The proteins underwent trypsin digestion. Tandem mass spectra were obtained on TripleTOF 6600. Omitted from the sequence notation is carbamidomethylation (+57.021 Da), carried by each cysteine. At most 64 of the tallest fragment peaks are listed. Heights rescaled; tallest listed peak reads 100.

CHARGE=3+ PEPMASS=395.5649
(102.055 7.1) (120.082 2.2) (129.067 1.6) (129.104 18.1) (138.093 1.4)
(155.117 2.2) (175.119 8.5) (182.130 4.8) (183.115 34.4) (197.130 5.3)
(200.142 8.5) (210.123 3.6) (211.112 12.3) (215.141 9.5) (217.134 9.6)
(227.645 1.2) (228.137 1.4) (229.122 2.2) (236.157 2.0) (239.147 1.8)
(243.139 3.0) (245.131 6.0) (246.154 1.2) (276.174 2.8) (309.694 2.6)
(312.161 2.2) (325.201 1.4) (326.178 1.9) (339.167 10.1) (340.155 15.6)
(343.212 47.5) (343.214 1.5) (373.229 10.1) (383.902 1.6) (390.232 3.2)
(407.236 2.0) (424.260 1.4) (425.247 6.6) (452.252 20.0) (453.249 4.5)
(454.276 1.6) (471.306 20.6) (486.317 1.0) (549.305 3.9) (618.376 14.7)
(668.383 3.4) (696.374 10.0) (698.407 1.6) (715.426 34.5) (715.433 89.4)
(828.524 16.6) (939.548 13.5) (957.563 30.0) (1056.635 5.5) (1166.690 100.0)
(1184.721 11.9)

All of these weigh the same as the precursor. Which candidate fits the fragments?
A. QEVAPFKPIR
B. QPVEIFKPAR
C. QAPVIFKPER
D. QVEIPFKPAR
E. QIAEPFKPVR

Option: D; peptide: QVEIPFKPAR.

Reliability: 0.99
Assigned peaks: 102.06 immonium E, 120.08 immonium F, 175.12 y1+, 200.14 a2+, 210.12 b2-H2O+, 211.11 b2-NH3+, 217.13 internal PF-CO, 227.65 y4-NH3++, 228.14 b2+, 229.12 internal VE, 236.16 y4++, 245.13 internal PF, 246.15 y2+, 276.17 internal FK, 309.69 y5++, 325.20 y3-H2O+, 326.18 y3-NH3+, 339.17 b3-H2O+, 340.16 b3-NH3+, 343.21 y3+, 373.23 internal PFK, 452.25 b4-H2O+, 454.28 y4-NH3+, 471.31 y4+, 549.31 b5-H2O+, 618.38 y5+, 696.37 b6-H2O+, 698.41 y6-NH3+, 715.43 y6+, 828.52 y7+, 939.55 b8+, 957.56 y8+, 1056.64 y9+